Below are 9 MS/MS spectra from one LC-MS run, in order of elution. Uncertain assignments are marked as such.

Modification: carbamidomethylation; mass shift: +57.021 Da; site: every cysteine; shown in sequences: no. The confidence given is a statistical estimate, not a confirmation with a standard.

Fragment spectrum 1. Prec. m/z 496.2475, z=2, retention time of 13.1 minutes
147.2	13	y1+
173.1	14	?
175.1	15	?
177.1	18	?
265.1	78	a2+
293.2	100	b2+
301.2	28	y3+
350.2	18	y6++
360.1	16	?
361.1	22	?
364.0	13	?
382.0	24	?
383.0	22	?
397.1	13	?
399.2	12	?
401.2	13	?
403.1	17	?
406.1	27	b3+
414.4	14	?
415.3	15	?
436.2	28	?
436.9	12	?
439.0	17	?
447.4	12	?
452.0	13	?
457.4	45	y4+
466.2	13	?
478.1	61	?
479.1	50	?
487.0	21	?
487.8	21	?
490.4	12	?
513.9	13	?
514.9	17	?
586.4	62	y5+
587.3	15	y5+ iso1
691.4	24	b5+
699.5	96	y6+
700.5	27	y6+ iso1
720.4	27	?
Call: M[+31.9898]ELERPGK, probability 90%
PTMs: dioxidation on M1
Explained intensity: 50%
Bond coverage: 5 of 7
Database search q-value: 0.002
Residues whose order the peaks leave open: M1-E2, P6-G7

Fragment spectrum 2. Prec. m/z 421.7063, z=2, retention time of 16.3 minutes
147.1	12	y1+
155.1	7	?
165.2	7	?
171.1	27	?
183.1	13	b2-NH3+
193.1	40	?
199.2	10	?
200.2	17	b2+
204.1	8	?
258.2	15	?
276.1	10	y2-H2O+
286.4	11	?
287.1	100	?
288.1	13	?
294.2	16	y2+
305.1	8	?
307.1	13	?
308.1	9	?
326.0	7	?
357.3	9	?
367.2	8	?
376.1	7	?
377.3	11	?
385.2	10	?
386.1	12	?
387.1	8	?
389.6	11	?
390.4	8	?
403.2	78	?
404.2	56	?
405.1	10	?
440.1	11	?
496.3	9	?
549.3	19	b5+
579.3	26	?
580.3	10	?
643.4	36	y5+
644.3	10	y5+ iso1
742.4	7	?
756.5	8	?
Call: AQLVDM[+15.9949]K with a sodium ion in place of a proton (+21.982 Da) (unlocalised), probability 40%

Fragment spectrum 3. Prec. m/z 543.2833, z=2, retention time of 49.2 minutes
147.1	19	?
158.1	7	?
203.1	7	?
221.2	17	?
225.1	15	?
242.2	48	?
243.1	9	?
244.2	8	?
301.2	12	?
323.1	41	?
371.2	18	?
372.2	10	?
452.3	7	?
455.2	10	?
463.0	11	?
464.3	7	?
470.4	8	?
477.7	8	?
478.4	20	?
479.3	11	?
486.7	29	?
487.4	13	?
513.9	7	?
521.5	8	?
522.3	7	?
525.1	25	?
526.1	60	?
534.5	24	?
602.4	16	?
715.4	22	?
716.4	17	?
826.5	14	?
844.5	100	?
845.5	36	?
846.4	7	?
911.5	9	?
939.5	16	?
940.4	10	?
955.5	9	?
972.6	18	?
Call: unassigned

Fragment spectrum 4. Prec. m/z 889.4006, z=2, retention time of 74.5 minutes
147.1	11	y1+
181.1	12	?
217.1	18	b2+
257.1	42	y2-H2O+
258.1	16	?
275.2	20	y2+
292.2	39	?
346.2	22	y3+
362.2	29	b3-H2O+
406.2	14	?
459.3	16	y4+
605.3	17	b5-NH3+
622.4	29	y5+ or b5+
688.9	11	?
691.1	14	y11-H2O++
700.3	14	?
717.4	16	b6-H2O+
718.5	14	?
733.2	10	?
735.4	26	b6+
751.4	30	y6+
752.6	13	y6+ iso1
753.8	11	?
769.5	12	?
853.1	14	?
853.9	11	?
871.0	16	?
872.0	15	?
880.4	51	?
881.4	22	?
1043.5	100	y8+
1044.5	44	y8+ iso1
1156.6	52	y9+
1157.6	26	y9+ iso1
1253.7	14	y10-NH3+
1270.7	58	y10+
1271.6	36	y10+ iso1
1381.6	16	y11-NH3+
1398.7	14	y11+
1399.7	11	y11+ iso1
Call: DTYQNLYEEM[+31.9898]LAQK, probability 85%
PTMs: dioxidation on M10
Explained intensity: 70%
Bond coverage: 10 of 13
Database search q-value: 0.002
Residues whose order the peaks leave open: D1-T2, Y7-E8, E9-M10

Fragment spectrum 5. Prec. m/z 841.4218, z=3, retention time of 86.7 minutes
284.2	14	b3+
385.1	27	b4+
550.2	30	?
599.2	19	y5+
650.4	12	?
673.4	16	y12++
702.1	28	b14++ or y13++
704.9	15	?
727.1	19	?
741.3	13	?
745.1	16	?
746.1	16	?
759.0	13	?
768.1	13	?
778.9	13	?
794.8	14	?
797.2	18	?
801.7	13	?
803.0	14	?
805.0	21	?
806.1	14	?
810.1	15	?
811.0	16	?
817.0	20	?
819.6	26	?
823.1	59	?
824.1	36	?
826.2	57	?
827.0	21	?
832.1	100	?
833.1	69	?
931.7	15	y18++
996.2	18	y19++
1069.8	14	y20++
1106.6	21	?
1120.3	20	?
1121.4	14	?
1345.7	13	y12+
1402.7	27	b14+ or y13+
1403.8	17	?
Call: GLLTFETSSALGPQM[+31.9898]SATVHLDSK, probability 35%

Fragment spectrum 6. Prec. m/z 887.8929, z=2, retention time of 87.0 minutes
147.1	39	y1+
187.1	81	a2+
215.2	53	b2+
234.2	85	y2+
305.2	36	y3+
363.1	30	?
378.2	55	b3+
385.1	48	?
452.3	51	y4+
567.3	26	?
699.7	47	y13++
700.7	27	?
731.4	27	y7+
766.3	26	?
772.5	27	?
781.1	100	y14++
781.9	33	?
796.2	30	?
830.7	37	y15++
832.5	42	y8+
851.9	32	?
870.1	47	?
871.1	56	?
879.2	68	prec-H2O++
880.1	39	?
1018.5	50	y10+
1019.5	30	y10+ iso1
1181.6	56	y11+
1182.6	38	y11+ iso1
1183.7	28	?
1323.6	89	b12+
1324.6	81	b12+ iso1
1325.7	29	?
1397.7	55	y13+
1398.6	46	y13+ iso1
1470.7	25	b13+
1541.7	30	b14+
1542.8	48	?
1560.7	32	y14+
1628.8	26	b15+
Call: DVYSEYSVTAADFASK plus a sodium ion in place of a proton (+21.982 Da), site not determined, probability 90%

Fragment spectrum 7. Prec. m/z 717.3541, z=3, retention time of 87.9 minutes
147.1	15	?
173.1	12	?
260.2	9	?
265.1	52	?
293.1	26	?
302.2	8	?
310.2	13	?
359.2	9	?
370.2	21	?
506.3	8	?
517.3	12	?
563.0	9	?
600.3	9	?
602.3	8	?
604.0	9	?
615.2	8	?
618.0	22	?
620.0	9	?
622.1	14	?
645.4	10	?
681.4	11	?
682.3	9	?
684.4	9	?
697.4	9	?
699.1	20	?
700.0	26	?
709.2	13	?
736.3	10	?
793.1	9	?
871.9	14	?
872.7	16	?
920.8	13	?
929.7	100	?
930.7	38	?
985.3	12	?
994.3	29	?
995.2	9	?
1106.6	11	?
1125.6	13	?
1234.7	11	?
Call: no peptide assigned

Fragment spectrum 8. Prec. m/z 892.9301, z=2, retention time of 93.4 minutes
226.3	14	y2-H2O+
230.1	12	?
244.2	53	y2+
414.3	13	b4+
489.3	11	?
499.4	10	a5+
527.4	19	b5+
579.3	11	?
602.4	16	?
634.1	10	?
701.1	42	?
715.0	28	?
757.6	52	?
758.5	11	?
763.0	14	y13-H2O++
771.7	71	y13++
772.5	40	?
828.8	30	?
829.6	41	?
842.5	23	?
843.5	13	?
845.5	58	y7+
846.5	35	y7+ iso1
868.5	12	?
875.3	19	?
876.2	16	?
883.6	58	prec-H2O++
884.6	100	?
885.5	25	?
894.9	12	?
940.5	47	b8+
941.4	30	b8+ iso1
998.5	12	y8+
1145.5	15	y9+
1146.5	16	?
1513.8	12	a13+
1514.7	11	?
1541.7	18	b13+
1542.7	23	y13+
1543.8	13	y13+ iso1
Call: IEGNLIFDPNNYLPK and a calcium ion in place of two protons (+37.947 Da), position not fixed by the fragments, probability 90%

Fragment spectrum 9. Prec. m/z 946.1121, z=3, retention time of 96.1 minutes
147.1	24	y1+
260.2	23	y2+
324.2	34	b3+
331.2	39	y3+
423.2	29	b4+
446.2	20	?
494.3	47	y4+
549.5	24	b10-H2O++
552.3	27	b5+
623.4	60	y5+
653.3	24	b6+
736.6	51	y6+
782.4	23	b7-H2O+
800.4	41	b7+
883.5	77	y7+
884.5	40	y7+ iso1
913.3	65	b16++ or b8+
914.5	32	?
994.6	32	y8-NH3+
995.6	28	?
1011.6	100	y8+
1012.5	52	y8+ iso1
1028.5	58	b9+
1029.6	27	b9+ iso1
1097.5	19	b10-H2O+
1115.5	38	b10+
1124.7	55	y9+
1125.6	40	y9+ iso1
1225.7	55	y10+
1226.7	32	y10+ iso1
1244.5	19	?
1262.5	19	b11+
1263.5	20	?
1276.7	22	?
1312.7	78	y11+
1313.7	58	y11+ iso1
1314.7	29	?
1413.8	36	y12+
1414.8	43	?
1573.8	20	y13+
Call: ADHVETFLDSM[+15.9949]CTSTLQFLEYALK picked at isotope +1, probability 99%
PTMs: oxidation on M11
Explained intensity: 86%
Bond coverage: 20 of 23
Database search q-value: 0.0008
Residues whose order the peaks leave open: A1-H3, L8-D9

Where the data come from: Plasma EVs isolated by size-exclusion chromatography, digested with PreOmics kit, analysed on EASY-nLC 1200 with Orbitrap Fusion Lumos, DDA, 90 min gradient. Conditions of this sample: material: plasma extracellular vesicles. For digestion, trypsin was used. Acquisition details: instrument Orbitrap Fusion Lumos, fragmentation HCD. Fragments were measured at unit resolution, so match them within 0.5 m/z.